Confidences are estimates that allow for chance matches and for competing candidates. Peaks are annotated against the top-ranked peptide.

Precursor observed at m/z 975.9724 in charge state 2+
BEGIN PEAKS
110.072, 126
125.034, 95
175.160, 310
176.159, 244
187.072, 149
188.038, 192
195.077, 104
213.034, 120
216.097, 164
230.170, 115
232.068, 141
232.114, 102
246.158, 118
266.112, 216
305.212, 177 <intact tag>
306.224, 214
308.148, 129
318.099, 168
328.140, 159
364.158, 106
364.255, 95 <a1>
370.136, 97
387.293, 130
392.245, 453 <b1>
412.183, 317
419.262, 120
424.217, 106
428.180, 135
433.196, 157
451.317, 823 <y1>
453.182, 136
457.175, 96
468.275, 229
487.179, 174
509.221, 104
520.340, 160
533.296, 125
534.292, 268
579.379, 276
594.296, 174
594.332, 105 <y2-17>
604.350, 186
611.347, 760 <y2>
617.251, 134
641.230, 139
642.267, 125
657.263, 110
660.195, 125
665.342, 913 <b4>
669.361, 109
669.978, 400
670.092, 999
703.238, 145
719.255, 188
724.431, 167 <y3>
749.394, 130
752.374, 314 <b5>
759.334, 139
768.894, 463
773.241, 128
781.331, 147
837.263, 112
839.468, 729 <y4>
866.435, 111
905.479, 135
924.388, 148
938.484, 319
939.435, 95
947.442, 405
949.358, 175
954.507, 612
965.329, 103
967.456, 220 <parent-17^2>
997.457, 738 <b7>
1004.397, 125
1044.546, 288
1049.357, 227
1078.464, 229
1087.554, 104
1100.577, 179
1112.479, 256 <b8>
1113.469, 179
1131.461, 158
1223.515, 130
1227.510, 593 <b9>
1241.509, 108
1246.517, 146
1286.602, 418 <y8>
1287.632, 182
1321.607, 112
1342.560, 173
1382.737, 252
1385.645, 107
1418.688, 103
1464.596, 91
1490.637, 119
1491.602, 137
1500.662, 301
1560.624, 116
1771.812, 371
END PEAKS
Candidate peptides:
1. (tmtpro)-SSADSNMDDIC(cam)K(tmtpro) [0.99]
Mods: a TMTpro tag on the N-terminus, carbamidomethylation on C11 and a TMTpro tag on K12; Formula: C66[13C]14H133N17[15N]4O30S2; Error: -0.9 ppm; Bonds covered: 8 of 11; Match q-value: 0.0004; Source protein: WASH complex subunit 5 (WASHC5, Q12768); Protein's organism: Homo sapiens; Measured neutral mass: 1949.930 Da

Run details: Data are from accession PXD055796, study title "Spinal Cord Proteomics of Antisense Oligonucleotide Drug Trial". The sample was sourced from Homo sapiens. Recorded for this sample: run type: fraction series; material: spinal cord tissue; extract: high-pH reversed-phase peptide fraction; fraction: 49. Protein cleavage by trypsin. Mass spectrometer: Orbitrap Astral. Fragmentation method: HCD.